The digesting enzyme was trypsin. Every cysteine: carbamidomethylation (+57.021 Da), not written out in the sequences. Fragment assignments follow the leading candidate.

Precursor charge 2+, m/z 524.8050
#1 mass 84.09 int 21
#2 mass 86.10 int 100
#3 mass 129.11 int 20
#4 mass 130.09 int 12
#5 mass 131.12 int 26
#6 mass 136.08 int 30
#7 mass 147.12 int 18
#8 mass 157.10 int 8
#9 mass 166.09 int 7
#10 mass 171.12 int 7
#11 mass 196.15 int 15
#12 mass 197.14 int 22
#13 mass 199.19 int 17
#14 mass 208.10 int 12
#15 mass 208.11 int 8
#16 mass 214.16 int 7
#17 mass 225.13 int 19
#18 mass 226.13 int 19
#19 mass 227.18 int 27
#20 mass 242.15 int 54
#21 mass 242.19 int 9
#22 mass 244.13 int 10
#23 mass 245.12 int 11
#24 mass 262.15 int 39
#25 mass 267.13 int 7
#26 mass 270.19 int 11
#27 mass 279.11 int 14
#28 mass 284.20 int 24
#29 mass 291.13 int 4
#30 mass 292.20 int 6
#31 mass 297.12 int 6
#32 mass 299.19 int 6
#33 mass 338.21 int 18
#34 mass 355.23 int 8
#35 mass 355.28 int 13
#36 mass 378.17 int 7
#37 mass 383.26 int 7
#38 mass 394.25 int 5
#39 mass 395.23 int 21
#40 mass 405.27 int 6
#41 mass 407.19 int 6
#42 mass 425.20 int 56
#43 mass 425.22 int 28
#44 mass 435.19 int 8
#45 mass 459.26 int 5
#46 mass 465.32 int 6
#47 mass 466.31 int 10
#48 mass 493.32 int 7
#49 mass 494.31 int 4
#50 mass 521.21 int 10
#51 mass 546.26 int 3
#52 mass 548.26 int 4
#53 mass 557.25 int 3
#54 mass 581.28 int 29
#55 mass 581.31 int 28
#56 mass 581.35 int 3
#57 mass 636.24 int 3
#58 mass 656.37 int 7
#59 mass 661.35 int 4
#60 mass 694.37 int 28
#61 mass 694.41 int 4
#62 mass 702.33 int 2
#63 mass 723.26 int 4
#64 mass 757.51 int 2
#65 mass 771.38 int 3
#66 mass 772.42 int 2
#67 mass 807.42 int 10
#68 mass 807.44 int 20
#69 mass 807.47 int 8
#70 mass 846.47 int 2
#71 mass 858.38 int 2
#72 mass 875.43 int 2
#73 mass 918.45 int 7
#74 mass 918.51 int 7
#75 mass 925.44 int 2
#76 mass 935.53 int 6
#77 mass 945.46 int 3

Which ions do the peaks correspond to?
- y_1-H2O, 129.11
- y_1, 147.12
- a_2, 214.16
- b_2-NH3, 225.13
- b_2, 242.15
- y_2-H2O, 244.13
- y_2-NH3, 245.12
- y_2, 262.15
- int LGV, 270.19
- int LLG, 284.20
- b_3-NH3, 338.21
- b_3, 355.23
- int VYD, 378.17
- y_7-H2O++, 395.23
- y_3-H2O, 407.19
- y_3, 425.20
- y_8-H2O++, 459.26
- y_5, 581.31
- y_6, 694.37
- y_7, 807.47
- y_8-NH3, 918.51
- y_8, 935.53

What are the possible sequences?
IQLLGVYDK, 0.99

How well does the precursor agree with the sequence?
The calculated m/z comes out at 524.8055, for an error of -1.0 ppm.

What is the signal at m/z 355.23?
The peak at m/z 355.23 is b_3: the first 3 residues (IQL), charge 1+.